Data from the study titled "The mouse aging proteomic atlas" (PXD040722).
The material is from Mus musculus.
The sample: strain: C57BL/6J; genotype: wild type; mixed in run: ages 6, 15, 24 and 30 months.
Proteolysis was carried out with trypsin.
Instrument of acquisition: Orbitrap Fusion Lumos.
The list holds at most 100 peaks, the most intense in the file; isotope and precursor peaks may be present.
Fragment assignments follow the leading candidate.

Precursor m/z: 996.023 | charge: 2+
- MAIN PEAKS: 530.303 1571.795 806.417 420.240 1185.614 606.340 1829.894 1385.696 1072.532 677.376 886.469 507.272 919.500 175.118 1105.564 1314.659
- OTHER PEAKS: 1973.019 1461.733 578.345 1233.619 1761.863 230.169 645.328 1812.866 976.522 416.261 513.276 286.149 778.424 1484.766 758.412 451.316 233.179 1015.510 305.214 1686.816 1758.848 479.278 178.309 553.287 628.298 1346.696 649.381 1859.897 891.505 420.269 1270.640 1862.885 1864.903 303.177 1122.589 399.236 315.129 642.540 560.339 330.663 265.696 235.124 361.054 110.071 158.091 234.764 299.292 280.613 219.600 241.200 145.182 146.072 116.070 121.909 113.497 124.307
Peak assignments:
- 158.091: y1-NH3
- 175.118: y1
- 286.149: y2-NH3
- 303.177: y2
- 305.214: tag ion
- 315.129: int GEQ
- 399.236: y3-NH3
- 416.261: y3
- 420.240: b1
- 479.278: a2
- 507.272: b2
- 513.276: y4-NH3
- 530.303: y4
- 578.345: a3
- 606.340: b3
- 628.298: y5-NH3
- 645.328: y5
- 649.381: a4
- 677.376: b4
- 758.412: y6
- 778.424: a5
- 806.417: b5
- 886.469: y7
- 891.505: a6
- 919.500: b6
- 976.522: b7
- 1015.510: y8
- 1072.532: y9
- 1105.564: b8
- 1185.614: y10
- 1233.619: b9
- 1314.659: y11
- 1346.696: b10
- 1385.696: y12
- 1461.733: b11
- 1484.766: y13
- 1571.795: y14
Plausible peptides:
1) (tmtpro)-DSVAELGEQIDNLQR | 0.99
Elemental formula: C77[13C]7H140N22[15N]2O31